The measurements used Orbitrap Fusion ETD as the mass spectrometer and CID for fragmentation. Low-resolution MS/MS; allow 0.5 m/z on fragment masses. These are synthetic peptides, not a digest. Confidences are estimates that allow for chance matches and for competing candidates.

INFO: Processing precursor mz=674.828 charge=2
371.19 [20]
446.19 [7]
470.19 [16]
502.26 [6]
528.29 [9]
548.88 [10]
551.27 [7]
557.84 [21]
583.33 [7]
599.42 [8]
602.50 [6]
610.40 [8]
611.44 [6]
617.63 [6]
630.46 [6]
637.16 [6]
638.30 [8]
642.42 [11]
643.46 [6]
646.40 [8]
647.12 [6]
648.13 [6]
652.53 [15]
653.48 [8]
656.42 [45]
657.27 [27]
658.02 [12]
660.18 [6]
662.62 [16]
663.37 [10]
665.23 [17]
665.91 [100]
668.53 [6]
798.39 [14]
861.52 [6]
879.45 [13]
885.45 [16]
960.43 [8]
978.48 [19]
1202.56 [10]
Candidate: SFTQSSQLVSHQ (prob. 99%)
Precursor neutral mass: 1347.641 Da
Cleavage: one end was not made by the enzyme
Residues the ladder does not order: S1-F2, T3-Q4, S10-H11
Peaks accounted for:
m/z 665.91: p-H2O²⁺
m/z 557.84: y10²⁺
m/z 371.19: y3
m/z 978.48: b9
m/z 470.19: y4
m/z 885.45: y8
m/z 798.39: y7
m/z 879.45: b8
m/z 548.88: y10-H2O²⁺
m/z 1202.56: b11
m/z 960.43: b9-H2O
m/z 638.30: b6
m/z 551.27: b5
m/z 583.33: y5
m/z 446.19: b4-H2O
m/z 861.52: b8-H2O